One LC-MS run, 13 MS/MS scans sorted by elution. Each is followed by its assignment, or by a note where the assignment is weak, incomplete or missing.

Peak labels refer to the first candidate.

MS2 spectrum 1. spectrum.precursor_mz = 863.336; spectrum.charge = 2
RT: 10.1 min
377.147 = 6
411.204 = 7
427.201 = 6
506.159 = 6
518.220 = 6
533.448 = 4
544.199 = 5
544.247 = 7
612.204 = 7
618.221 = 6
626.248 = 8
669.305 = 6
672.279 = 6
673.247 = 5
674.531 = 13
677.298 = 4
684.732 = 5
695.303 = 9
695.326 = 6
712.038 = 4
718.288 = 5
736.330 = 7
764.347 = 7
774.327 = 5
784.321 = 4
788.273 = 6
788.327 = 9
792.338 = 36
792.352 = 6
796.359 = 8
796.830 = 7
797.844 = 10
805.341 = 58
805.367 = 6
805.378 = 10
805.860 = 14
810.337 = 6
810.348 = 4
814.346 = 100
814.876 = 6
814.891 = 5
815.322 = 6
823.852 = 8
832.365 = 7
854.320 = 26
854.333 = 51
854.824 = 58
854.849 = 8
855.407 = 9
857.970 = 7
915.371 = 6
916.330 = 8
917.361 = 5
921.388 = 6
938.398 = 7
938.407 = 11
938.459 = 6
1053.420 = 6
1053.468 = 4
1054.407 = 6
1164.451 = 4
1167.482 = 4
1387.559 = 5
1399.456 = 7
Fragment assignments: y4 = 544.199 | y5 = 673.247 | y6 = 788.273 | y8 = 916.330 | b6 = 695.303 | b7 = 810.337 | b9 = 938.398 | b10 = 1053.420 | b6-H2O = 677.298 | b7-H2O = 792.338 | b9-NH3 = 921.388 | b10-H2O++ = 518.220 | b11-H2O = 1164.451 | precursor-H3PO4++ = 814.346 | precursor-H2O++ = 854.333 | precursor-NH3++ = 854.824
Best match: ELNSNHDGADETS(+79.97)EK [60%] / ELNSNHDGADET(+79.97)SEK [30%]

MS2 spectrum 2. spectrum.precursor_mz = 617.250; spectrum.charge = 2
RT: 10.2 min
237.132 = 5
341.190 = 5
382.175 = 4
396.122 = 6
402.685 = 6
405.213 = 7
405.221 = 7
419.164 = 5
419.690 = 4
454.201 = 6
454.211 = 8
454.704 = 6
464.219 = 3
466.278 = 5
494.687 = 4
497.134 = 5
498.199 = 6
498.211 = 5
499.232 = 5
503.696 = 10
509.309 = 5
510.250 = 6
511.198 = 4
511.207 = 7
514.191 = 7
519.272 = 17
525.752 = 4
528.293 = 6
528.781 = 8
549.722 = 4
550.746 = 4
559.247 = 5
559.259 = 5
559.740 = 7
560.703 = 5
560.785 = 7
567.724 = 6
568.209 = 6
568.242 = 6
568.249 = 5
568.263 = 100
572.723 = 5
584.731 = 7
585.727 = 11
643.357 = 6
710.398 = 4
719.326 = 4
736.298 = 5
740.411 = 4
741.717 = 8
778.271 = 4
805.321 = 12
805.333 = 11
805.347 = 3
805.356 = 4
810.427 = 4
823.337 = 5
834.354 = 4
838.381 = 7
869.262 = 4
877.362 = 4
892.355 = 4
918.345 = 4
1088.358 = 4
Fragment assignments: y4 = 498.199 | y7 = 838.381 | y7++ = 419.690 | y9++ = 560.703 | b3 = 396.122 | b6 = 736.298 | y6-H3PO4 = 643.357 | y7-H3PO4 = 740.411 | y8-H3PO4++ = 454.201 | y8-NH3++ = 494.687 | b7-H3PO4 = 805.321 | precursor-H3PO4++ = 568.263 | int PSR = 341.190 | y8-H3PO4++ isotope = 454.704
Best match: LDS(+79.97)PSRS(+79.97)PSK [50%] / LDS(+79.97)PSRSPS(+79.97)K [45%]

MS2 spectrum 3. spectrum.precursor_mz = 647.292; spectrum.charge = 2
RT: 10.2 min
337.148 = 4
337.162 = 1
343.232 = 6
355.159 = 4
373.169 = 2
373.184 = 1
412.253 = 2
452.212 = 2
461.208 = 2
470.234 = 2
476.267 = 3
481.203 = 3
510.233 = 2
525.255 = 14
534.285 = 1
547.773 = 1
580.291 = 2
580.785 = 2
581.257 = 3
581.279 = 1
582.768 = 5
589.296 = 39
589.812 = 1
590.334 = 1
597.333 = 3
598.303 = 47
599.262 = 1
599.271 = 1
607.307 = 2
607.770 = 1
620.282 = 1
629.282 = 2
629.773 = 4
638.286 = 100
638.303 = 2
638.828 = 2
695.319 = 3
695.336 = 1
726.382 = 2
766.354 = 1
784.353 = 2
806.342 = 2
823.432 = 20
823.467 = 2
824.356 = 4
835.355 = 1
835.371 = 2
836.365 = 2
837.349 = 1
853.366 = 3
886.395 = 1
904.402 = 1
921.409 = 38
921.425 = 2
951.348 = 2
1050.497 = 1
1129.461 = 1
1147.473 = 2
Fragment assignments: y3 = 343.232 | y4 = 510.233 | y5 = 638.286 | y6 = 695.319 | y7 = 824.356 | y8 = 921.409 | y8++ = 461.208 | y9++ = 525.255 | y10++ = 582.768 | b3 = 373.169 | b5 = 599.271 | b7 = 784.353 | b8 = 951.348 | b10 = 1147.473 | y4-H3PO4 = 412.253 | y5-H2O = 620.282 | y6-H3PO4 = 597.333 | y7-H3PO4 = 726.382 | y7-H2O = 806.342 | y8-H3PO4 = 823.432 | y9-H3PO4++ = 476.267 | b3-H2O = 355.159 | b4-H2O = 452.212 | b5-H2O = 581.257 | b8-H3PO4 = 853.366 | b10-H2O = 1129.461 | precursor-H3PO4++ = 598.303
Best match: EDKPEGQS(+79.97)PVK [99%]
PTMs: phosphorylation on S8
Monoisotopic mass: 1292.5650 Da

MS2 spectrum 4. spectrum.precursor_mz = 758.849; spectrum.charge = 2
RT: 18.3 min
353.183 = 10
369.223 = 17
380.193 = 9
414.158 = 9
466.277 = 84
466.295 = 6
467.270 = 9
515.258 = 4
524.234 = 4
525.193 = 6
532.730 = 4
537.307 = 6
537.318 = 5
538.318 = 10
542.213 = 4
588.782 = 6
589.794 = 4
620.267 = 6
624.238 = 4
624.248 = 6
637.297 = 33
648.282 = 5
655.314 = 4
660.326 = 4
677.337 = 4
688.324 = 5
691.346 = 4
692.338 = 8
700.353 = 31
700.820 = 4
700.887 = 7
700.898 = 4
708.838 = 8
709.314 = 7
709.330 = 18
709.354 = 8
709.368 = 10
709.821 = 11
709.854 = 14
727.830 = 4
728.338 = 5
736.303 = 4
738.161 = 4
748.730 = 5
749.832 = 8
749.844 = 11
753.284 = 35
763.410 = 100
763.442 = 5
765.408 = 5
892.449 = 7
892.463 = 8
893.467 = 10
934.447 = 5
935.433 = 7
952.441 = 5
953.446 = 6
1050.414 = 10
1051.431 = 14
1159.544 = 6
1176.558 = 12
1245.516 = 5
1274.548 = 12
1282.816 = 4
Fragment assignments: y3 = 369.223 | y4 = 466.277 | y5 = 537.318 | y7 = 763.410 | y8 = 892.449 | y11 = 1274.548 | b5 = 624.238 | b6 = 753.284 | b9 = 1050.414 | y11-H3PO4 = 1176.558 | y11-H3PO4++ = 588.782 | b6-H3PO4 = 655.314 | b9-H3PO4 = 952.441 | precursor-H3PO4++ = 709.354 | precursor-NH3++ = 749.832 | y5 isotope = 538.318 | precursor-H3PO4++ isotope = 709.854 | b9-H3PO4 isotope = 953.446
Best match: LQS(+79.97)SQEPEAPPPR with an M+1 precursor [85%] / other [15%]
PTMs: phosphorylation on S3
Monoisotopic mass: 1514.6766 Da

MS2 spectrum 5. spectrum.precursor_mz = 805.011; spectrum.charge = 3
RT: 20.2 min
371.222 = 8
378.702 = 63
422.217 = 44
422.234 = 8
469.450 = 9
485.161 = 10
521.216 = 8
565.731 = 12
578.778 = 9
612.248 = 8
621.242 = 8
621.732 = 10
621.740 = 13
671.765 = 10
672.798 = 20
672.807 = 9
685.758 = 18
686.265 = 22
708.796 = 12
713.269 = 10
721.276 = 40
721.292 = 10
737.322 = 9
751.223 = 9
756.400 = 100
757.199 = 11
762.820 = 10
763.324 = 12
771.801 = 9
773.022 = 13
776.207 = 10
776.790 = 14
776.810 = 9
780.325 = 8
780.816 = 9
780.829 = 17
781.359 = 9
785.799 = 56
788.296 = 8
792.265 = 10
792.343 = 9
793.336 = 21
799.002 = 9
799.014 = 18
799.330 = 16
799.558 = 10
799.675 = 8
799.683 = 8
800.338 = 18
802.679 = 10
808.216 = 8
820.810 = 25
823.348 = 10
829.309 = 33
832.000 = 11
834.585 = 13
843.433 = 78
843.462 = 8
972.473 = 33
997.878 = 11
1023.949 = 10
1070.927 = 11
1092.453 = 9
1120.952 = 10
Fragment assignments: y6 = 756.400 | y6++ = 378.702 | y7 = 843.433 | y7++ = 422.217 | y8 = 972.473 | y12++ = 672.807 | y13++ = 737.322 | b11++ = 621.242 | b12++ = 685.758 | b13++ = 721.276 | b14++ = 785.799 | b15++ = 829.309 | b14-H2O++ = 776.790 | b15-H3PO4++ = 780.325 | b15-NH3++ = 820.810 | b18-NH3++ = 997.878 | precursor-H2O+++ = 799.002 | precursor-NH3+++ = 799.330 | b12++ isotope = 686.265
Best match: T(+79.97)LRESDSAEGDEAESPEQQVR [45%] / TLRESDS(+79.97)AEGDEAESPEQQVR [20%] / TLRES(+79.97)DSAEGDEAESPEQQVR [20%]

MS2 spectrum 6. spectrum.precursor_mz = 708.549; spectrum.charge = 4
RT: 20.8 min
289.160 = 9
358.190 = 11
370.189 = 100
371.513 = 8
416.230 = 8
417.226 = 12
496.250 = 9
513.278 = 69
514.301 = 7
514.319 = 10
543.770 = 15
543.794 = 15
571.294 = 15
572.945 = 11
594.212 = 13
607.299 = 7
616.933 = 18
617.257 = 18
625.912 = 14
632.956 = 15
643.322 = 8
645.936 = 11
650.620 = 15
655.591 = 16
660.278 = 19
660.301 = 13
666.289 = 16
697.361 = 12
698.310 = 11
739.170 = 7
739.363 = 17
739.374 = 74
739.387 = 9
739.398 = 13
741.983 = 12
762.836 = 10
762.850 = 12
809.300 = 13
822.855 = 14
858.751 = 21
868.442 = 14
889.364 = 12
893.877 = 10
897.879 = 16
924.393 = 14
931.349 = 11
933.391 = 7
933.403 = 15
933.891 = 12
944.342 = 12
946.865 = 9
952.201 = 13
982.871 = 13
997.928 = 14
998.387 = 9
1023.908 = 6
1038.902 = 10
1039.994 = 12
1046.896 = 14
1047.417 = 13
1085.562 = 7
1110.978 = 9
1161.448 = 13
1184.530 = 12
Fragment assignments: y4 = 416.230 | y5 = 513.278 | y7 = 739.374 | y7++ = 370.189 | b4 = 571.294 | b12++ = 698.310 | b16++ = 889.364 | b17++ = 946.865 | b19++ = 1046.896 | y5-NH3 = 496.250 | b10-H3PO4 = 1085.562 | b17-H3PO4++ = 897.879 | b18-H3PO4++ = 933.391 | b19-H3PO4++ = 997.928 | b21-H3PO4++ = 1110.978 | b18-H3PO4++ isotope = 933.891
Best match: RREEGPPPPS(+79.97)PDGAS(+79.97)SDAEPEPPSGR [60%] / RREEGPPPPS(+79.97)PDGASS(+79.97)DAEPEPPSGR [30%]

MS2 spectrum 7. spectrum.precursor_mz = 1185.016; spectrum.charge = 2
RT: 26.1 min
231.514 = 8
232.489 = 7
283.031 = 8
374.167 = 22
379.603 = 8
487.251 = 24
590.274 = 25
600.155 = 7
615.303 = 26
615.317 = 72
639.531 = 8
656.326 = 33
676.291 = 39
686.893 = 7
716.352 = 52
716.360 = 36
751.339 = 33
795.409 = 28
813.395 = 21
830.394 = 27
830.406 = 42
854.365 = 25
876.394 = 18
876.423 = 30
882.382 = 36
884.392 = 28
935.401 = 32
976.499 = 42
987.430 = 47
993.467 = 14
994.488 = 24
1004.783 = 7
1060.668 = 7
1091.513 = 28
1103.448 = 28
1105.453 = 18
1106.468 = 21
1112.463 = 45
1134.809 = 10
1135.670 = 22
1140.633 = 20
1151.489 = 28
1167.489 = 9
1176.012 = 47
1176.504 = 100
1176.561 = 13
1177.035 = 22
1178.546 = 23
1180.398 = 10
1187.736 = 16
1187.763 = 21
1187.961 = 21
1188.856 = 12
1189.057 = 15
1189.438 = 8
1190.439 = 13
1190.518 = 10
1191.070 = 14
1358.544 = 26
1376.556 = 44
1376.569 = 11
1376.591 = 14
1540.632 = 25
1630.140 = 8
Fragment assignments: y7 = 876.394 | y9 = 1105.453 | y12 = 1376.569 | b4 = 374.167 | b5 = 487.251 | b6 = 615.303 | b7 = 716.360 | b8 = 830.406 | b9 = 993.467 | y12-H2O = 1358.544 | precursor-H2O++ = 1176.012 | precursor-NH3++ = 1176.504
Best match: SSAQLQTNYPSSDNSLY(+79.97)TNAK [75%] / SSAQLQTNYPSSDNSLYT(+79.97)NAK [15%] / other [10%]

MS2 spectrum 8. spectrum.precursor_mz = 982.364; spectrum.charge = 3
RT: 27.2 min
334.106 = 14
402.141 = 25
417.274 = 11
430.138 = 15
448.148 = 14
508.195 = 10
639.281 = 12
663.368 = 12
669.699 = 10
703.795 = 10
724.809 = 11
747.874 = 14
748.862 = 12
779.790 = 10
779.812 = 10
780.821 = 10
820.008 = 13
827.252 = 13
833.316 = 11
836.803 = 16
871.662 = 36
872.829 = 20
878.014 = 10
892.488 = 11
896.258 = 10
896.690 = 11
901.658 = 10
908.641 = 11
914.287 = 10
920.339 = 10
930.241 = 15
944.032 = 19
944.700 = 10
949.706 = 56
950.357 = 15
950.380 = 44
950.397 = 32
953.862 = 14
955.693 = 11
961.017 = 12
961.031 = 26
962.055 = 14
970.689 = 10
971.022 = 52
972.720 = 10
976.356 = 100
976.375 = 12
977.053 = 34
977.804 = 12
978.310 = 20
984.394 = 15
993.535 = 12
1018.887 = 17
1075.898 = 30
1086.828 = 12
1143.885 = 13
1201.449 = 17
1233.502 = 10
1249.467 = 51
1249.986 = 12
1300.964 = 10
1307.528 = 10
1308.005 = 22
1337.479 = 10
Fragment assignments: y13++ = 836.803 | y15++ = 953.862 | y17++ = 1075.898 | y20++ = 1249.467 | y22+++ = 920.339 | b3 = 334.106 | b4 = 448.148 | b4-H2O = 430.138 | precursor-H3PO4+++ = 949.706 | precursor-CH4SO+++ = 961.031 | precursor-H2O+++ = 976.356
Best match: EGM(+15.99)NPSYDEYADSDEDQHDAY(+79.97)LER [50%] / other [50%]

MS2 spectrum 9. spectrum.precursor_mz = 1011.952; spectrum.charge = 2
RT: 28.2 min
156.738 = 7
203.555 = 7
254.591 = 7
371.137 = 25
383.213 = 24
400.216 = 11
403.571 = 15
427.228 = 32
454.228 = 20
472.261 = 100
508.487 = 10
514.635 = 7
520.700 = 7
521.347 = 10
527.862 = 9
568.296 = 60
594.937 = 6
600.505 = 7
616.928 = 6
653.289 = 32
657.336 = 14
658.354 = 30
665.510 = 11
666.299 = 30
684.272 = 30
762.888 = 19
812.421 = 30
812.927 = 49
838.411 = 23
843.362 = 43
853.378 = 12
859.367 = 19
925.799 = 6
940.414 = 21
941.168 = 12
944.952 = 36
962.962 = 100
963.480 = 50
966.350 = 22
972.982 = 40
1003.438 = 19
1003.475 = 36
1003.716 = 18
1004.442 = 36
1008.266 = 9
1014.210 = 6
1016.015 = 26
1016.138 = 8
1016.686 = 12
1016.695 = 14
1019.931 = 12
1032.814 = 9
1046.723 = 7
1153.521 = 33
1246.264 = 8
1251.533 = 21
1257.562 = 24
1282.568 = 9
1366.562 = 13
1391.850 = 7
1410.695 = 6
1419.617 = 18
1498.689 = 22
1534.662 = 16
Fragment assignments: y7 = 853.378 | y8 = 940.414 | y11 = 1251.533 | y12 = 1366.562 | b4 = 400.216 | b6 = 657.336 | b12 = 1257.562 | b14 = 1498.689 | y4-H3PO4 = 427.228 | b5-NH3 = 454.228 | precursor-H3PO4++ = 962.962 | precursor-NH3++ = 1003.438
Best match: NATLAWDSSHSSIQNS(+79.97)PK [90%]
PTMs: phosphorylation on S16
Monoisotopic mass: 2021.8844 Da

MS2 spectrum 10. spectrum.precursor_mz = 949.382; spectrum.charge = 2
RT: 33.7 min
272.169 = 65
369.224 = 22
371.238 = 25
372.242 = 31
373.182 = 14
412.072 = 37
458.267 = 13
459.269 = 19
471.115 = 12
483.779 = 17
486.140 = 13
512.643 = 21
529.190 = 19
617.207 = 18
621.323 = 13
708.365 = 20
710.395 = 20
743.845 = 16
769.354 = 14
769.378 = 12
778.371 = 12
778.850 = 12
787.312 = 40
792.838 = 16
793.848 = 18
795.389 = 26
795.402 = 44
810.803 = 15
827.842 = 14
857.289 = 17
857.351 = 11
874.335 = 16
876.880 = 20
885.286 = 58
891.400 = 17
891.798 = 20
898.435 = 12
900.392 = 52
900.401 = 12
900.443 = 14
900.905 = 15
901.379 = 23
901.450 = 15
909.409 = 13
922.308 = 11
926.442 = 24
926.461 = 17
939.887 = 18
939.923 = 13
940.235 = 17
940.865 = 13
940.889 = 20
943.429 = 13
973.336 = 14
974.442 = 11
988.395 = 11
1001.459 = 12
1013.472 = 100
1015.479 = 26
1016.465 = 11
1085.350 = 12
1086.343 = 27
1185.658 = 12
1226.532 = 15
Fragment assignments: y2 = 272.169 | y3 = 371.238 | y4 = 458.267 | y5 = 621.323 | y6 = 708.365 | y7 = 795.402 | y8 = 926.442 | y9 = 1013.472 | b8 = 885.286 | y7-NH3 = 778.371 | y8-NH3 = 909.409 | b6-H3PO4 = 617.207 | b8-H3PO4 = 787.312 | b9-H3PO4 = 874.335 | b10-H2O = 1085.350 | a8 = 857.289 | precursor-H3PO4++ = 900.392 | precursor-NH3++ = 940.865
Best match: DESTDS(+79.97)GLSMSSYSVPR [75%] / DEST(+79.97)DSGLSMSSYSVPR [10%] / DES(+79.97)TDSGLSMSSYSVPR [10%]

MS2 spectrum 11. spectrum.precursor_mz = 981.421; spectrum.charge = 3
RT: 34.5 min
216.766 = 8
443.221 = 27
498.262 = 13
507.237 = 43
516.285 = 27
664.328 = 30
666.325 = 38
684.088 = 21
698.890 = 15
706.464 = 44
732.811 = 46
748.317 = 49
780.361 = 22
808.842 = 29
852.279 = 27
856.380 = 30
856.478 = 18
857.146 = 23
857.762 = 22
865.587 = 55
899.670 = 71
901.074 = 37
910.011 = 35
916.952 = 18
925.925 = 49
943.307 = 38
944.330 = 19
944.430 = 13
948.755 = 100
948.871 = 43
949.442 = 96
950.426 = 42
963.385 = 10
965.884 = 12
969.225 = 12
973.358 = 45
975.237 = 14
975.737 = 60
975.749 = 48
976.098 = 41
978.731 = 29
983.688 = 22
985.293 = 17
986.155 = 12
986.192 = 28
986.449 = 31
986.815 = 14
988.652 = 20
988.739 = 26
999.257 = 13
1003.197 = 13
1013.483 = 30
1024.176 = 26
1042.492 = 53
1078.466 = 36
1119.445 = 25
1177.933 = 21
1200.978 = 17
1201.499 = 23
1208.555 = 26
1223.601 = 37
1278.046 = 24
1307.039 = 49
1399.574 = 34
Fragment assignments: y6 = 664.328 | y9 = 1013.483 | y9++ = 507.237 | y11 = 1223.601 | y24++ = 1399.574 | b5 = 443.221 | b13++ = 748.317 | precursor-H3PO4+++ = 948.755 | precursor-NH3+++ = 975.749
Best match: SGGLQT(+79.97)PEC(+57.02)LSREGS(+79.97)PIPHDPEFGSK [45%] / SGGLQTPEC(+57.02)LS(+79.97)REGS(+79.97)PIPHDPEFGSK [5%] / SGGLQT(+79.97)PEC(+57.02)LS(+79.97)REGSPIPHDPEFGSK [5%] / other [45%]

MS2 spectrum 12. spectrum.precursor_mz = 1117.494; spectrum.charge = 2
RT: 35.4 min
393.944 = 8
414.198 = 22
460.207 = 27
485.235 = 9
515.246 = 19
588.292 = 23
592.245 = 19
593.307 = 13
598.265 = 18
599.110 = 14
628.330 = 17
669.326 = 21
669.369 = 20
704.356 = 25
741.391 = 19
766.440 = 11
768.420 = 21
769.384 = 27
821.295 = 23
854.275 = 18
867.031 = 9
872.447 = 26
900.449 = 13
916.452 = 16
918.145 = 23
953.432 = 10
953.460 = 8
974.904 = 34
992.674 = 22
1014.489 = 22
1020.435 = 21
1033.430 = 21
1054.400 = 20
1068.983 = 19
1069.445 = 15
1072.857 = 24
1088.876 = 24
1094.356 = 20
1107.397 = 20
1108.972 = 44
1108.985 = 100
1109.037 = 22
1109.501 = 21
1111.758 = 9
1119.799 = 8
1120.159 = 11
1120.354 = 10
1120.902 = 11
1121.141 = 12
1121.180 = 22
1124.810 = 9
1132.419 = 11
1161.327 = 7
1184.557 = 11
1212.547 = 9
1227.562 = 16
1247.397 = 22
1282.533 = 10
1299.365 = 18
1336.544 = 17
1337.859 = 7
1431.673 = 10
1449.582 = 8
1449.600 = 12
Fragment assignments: y6 = 593.307 | b5 = 414.198 | b6 = 485.235 | b10 = 900.449 | b11 = 1014.489 | b13 = 1282.533 | b8-H2O = 669.326 | b13-H3PO4 = 1184.557 | a10 = 872.447 | precursor-NH3++ = 1108.985
Best match: IGGDAATTVNNST(+79.97)PDFGFGGQK [60%] / IGGDAATTVNNS(+79.97)TPDFGFGGQK [30%]

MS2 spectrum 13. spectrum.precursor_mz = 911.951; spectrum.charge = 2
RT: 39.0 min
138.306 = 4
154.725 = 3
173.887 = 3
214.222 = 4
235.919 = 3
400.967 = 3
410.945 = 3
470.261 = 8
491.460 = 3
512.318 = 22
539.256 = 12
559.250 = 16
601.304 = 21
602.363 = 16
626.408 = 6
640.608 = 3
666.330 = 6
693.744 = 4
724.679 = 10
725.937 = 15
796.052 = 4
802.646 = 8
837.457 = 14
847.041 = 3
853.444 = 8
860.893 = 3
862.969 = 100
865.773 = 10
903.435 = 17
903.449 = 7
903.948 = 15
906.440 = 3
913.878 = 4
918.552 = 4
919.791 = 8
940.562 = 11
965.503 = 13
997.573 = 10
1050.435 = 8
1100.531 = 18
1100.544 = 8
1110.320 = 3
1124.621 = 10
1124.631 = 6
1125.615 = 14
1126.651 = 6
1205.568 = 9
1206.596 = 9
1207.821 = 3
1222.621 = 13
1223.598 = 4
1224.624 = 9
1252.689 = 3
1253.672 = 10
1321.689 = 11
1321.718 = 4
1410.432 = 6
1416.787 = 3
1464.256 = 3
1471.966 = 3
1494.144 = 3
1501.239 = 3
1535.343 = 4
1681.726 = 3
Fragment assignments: y4 = 539.256 | y8 = 965.503 | y10 = 1222.621 | y11 = 1321.689 | b5 = 601.304 | b9 = 1100.531 | y5-H3PO4 = 512.318 | y10-H3PO4 = 1124.631 | y10-NH3 = 1205.568 | precursor-H3PO4++ = 862.969 | precursor-NH3++ = 903.435 | int LVQE = 470.261
Best match: C(+57.02)DILVQEELLAS(+79.97)PKK [90%]
PTMs: carbamidomethylation on C1 and phosphorylation on S12
Monoisotopic mass: 1821.8948 Da

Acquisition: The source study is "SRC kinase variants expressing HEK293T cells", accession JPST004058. Sample species: Homo sapiens. Enzyme: trypsin.